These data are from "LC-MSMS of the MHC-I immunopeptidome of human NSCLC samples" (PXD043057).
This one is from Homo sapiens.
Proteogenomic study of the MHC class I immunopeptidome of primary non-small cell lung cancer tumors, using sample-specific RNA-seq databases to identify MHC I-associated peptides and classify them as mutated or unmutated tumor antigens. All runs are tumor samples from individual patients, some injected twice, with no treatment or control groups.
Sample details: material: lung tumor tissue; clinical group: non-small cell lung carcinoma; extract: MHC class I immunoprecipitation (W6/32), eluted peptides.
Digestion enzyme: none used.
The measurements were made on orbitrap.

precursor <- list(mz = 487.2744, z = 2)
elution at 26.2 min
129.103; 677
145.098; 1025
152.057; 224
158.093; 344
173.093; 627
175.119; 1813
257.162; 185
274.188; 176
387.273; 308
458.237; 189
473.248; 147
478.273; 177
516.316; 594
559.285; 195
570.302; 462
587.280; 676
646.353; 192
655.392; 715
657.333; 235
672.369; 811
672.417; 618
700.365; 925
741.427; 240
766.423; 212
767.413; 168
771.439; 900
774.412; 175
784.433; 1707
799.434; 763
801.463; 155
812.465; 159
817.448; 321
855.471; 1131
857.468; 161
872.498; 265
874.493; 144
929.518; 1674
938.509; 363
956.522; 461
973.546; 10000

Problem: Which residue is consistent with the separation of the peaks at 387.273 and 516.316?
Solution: The gap comes to 129.043. The residue that fits is glutamate (E), residue mass 129.043.

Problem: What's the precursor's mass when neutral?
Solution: Multiplying (m/z − 1.00728) by 2 gives a neutral mass of 972.534 Da.

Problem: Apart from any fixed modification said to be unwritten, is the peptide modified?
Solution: Nope.

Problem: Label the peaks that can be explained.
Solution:
- 973.546: precursor
- 175.119: y1
- 784.433: y6-17
- 855.471: y7-17
- 145.098: a2
- 700.365: b6
- 771.439: a7
- 672.369: a6
- 799.434: b7
- 655.392: y5-17
- 587.280: b5
- 173.093: b2
- 672.417: y5
- 516.316: y4
- 158.093: y1-17
- 387.273: y3
- 872.498: y7
- 559.285: a5
- 458.237: b4
- 257.162: y2-17
- 478.273: precursor-18^2
- 274.188: y2
- 801.463: y6

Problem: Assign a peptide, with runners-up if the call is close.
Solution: TAEREIVR - near certain

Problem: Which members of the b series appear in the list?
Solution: b2, b4, b5, b6 and b7.

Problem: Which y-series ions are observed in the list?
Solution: y1, y2, y3, y4, y5, y6 and y7.

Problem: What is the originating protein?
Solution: Actin, cytoplasmic 2 (ACTG1, P63261), residues 203 to 210; the same sequence is also encoded elsewhere (other genes: 6).